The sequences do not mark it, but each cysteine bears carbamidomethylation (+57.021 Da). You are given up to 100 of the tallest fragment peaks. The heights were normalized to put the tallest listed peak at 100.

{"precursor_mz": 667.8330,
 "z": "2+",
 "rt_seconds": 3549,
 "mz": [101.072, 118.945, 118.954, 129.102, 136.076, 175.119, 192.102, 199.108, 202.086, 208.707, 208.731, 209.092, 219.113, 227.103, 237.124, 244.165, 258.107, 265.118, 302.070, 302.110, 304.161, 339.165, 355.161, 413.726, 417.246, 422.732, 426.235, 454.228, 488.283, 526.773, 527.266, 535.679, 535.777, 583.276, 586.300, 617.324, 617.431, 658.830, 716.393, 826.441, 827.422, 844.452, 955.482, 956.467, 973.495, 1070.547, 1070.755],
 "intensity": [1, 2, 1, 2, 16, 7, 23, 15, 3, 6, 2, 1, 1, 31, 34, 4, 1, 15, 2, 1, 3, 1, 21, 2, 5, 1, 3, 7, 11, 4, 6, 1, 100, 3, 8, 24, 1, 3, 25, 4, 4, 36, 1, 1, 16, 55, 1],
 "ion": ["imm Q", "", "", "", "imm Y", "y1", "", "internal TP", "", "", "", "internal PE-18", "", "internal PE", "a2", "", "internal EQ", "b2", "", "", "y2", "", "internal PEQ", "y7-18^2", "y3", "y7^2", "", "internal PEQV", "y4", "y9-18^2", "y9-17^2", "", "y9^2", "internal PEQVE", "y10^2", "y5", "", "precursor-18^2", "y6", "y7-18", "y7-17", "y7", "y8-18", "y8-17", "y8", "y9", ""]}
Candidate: YTPEQVEALER [99%]
Formula: C58H91N15O21; Mass error: +0.0 ppm; Explained intensity: 89%; Measured neutral mass: 1333.651 Da; Order not fixed by the main ion series: none

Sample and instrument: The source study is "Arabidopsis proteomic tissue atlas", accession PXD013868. Organism(s): Arabidopsis thaliana. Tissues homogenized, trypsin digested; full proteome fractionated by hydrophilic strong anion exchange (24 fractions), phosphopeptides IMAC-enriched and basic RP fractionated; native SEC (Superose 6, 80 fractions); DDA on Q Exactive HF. The sample: strain: Columbia-0; genotype: wild type. The protease here was trypsin. The measurements used Q Exactive HF as the mass spectrometer and HCD for fragmentation.